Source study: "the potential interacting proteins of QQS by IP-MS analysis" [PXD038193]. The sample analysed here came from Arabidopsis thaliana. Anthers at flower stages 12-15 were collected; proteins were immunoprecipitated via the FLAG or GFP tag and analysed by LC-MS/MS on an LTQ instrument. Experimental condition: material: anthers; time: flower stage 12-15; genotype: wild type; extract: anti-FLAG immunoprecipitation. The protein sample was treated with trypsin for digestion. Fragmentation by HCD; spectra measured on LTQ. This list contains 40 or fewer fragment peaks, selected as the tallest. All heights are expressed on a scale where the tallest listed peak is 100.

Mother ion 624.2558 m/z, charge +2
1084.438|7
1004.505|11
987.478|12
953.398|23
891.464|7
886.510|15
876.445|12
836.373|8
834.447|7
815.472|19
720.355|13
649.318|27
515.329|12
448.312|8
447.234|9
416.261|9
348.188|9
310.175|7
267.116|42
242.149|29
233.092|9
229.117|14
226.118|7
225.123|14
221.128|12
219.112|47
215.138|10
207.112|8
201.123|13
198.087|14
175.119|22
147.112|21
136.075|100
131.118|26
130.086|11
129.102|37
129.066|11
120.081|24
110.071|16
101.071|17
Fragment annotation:
y1 +K: 147.112
y2 +Y: 310.175
y3 +H: 447.234
y7: 953.398
y8 +M: 1084.438
y1-H2O: 129.102
y1-NH3: 130.086
a2: 267.116
immonium H: 110.071
immonium F: 120.081
immonium Y: 136.075
Possible sequences:
1. YMDDFEHYK (prob. 99%)
Modifications: none
Chemical formula: C57H74N12O18S
Mass error: +0.5 ppm
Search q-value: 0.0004